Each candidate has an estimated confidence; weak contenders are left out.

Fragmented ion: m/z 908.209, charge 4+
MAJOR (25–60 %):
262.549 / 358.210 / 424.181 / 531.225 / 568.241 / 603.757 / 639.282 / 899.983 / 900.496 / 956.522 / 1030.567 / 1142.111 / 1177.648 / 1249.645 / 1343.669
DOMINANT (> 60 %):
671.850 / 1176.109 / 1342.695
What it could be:
1) ENGFTPMSAAEAAAAADLIMILVPDQHQKAVYEK (possible)
What each peak is:
m/z 1342.695: y11
m/z 671.850: y11²⁺
m/z 899.983: y15²⁺
m/z 956.522: y16²⁺
m/z 531.225: b5-H2O

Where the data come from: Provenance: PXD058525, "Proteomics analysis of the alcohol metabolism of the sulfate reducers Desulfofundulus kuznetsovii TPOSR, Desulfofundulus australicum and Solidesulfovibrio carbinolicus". Experimental condition: material: cells; genotype: wild type; treatment: electron donor: ethanol; dose: 20 mM; medium: sulfate basal medium with cobalt and vitamin B12; time: mid-exponential phase. The digestion used trypsin. Tandem mass spectra were obtained on Orbitrap Exploris 480 by means of HCD fragmentation.